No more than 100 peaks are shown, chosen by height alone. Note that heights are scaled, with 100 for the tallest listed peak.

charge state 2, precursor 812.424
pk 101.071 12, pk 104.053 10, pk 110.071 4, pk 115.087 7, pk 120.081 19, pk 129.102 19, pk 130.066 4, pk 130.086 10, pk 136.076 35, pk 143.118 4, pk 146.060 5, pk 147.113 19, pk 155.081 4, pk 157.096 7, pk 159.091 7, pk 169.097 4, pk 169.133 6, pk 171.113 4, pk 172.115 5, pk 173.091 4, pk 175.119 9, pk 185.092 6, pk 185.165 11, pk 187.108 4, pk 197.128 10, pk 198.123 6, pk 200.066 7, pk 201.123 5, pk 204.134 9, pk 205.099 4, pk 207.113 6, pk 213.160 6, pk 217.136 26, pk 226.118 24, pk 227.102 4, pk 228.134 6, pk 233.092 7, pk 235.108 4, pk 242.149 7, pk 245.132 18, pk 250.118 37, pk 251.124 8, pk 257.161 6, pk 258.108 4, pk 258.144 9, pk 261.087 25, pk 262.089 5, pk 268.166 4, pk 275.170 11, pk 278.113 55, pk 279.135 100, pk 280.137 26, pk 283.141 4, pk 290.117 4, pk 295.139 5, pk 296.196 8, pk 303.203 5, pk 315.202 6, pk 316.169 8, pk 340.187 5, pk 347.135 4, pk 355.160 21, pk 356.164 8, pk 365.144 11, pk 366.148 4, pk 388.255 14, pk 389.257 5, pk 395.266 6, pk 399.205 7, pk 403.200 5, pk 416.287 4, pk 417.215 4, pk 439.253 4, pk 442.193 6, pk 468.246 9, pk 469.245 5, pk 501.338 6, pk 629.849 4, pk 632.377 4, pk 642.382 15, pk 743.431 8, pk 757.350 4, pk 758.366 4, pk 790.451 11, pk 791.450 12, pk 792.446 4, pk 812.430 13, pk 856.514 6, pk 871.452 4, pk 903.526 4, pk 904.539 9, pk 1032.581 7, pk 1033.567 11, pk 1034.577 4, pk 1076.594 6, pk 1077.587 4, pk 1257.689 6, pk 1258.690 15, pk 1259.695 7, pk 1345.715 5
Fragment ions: y1 = 147.113 | y2 = 204.134 | y3 = 303.203 | y4 = 416.287 | y6 = 642.382 | y7 = 743.431 | y8 = 856.514 | y10 = 1076.594 | b2 = 245.132 | b3 = 316.169 | b4 = 417.215 | y1-H2O = 129.102 | y1-NH3 = 130.086 | y2-NH3 = 187.108 | b4-H2O = 399.205 | a2 = 217.136 | parent++ = 812.430 | int TMG = 290.117 | int PEL = 340.187 | int PELV = 439.253 | imm(M) = 104.053 | imm(Y) = 136.076
Matches: {"MLATMGYITPELVGK": 0.99}
Theoretical neutral mass: 1622.8412 Da | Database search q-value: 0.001 | Peptide ends: one end was not made by the enzyme | Order not fixed by the main ion series: M1-L2, G6-Y7, P10-E11

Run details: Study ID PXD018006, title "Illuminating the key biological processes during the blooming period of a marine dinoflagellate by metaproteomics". The biological source of the sample is Prorocentrum donghaiense. Conditions of this sample: material: cells (field phytoplankton); setting: coastal sea, dinoflagellate bloom area; extract: tryptic peptides, high-pH reversed-phase fraction. Proteolysis: trypsin. For these measurements the instrument was Q Exactive HF and fragmentation was done by HCD.